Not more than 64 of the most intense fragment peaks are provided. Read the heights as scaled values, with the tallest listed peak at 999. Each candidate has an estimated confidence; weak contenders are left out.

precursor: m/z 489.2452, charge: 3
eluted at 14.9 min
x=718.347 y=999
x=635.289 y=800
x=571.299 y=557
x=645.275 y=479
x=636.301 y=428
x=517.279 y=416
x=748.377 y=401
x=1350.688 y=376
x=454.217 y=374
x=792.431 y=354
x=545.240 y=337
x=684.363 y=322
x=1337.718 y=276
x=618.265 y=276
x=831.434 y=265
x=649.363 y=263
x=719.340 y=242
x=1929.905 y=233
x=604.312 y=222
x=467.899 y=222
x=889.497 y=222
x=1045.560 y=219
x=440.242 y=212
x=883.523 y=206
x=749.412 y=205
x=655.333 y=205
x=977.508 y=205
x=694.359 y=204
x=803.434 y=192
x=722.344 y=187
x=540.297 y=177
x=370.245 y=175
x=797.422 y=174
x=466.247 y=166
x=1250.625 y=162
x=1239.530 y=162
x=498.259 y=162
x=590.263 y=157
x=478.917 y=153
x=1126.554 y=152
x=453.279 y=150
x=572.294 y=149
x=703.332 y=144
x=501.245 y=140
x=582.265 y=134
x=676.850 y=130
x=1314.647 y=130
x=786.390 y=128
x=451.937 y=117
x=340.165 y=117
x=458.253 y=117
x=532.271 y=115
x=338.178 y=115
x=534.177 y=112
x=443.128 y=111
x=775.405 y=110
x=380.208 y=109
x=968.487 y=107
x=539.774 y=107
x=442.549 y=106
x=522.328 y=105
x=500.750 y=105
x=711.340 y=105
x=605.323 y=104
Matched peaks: y5 635.289; y6 748.377; b3 370.245; b4 517.279; b5 604.312; b6 718.347; b7 831.434; y5-NH3 618.265; b4-CH4SO 453.279
Sequence: KIQM(+15.99)SNLM(+15.99)NQAR
Posterior probability: 90%
Mass error: -2.7 ppm | Explained intensity: 26% | Backbone bonds with an ion: 5 of 11 | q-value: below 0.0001 | Neutral mass: 1464.714 Da

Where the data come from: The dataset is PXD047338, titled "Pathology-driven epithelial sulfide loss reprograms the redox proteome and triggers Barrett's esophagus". The sample comes from Homo sapiens. Experimental condition: material: esophageal biopsy. Proteins were proteolysed with trypsin. Measured on timsTOF Pro 2.